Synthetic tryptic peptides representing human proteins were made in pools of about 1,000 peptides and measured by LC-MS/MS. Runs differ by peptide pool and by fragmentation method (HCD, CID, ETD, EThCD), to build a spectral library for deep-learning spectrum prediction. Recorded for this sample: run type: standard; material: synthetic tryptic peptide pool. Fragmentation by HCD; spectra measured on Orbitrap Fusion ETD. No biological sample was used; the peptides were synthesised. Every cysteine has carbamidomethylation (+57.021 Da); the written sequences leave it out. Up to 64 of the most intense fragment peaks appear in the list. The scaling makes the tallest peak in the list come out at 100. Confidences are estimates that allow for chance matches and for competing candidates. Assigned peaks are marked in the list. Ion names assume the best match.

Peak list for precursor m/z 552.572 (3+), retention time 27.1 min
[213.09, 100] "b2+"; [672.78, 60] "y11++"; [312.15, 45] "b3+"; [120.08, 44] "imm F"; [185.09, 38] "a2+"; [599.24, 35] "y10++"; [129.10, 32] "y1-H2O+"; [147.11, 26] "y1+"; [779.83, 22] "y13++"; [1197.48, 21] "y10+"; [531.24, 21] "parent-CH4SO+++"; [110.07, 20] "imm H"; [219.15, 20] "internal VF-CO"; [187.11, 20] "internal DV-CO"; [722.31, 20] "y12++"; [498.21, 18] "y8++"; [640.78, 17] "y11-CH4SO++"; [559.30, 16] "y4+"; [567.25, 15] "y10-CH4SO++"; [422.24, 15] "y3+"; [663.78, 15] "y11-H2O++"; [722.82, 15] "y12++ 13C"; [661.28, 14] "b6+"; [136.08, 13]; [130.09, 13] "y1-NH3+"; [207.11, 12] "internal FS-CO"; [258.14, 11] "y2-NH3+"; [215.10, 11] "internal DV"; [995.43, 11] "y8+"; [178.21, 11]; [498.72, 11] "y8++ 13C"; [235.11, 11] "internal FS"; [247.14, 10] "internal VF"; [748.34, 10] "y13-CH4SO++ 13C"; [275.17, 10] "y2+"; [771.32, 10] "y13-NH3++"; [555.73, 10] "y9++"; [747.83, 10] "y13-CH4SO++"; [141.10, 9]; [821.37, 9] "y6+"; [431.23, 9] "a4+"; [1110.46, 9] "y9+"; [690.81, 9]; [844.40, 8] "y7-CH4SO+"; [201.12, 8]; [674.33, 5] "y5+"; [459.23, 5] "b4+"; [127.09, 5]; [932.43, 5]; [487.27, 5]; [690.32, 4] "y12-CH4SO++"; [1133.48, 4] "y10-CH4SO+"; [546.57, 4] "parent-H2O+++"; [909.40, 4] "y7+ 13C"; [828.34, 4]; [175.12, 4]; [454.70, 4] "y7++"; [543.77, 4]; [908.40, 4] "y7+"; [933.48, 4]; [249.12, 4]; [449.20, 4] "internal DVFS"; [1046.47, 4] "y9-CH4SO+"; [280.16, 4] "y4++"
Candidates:
1. PDVFSDSSM[Oxidation]DHFQK | 0.99
Explained intensity: 91% | Bonds covered: 13 of 13 | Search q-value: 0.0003 | Precursor neutral mass: 1654.694 Da | Termini: one end was not made by the enzyme | Order not fixed by the main ion series: none